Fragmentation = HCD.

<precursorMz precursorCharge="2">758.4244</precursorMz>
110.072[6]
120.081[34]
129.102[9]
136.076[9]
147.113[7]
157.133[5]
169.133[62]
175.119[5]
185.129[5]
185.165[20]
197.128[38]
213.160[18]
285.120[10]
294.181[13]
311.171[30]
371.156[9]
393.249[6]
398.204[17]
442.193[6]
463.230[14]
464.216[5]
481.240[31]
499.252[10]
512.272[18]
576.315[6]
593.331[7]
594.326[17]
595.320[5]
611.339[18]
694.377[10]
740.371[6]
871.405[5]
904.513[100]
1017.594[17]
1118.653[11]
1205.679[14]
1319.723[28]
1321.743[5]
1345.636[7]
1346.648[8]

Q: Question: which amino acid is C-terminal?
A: The residue is lysine (K).

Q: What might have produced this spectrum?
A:
1) PVNSTIPITAEVFK (prob. 99%)

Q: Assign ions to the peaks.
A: y1 +K (147.113), y2 +F (294.181), y3 +V (393.249), y5 +AE (593.331), y6 +T (694.377), y8 +PI (904.513), y9 +I (1017.594), y10 +T (1118.653), y11 +S (1205.679), y12 +N (1319.723), b2 +PV (197.128), b3 +N (311.171), b4 +S (398.204), b5 +T (499.252), y1-H2O (129.102), b5-H2O (481.240), b6-H2O (594.326), a2 (169.133), internal PITAE (512.272), internal PITAEV (611.339), immonium F (120.081)

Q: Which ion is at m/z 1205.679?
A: The ion y11 accounts for m/z 1205.679: the last 11 residues (STIPITAEVFK), charge 1+.

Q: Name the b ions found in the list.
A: b2, b3, b4 and b5.

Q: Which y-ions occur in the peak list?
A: y1, y2, y3, y5, y6, y8, y9, y10, y11 and y12.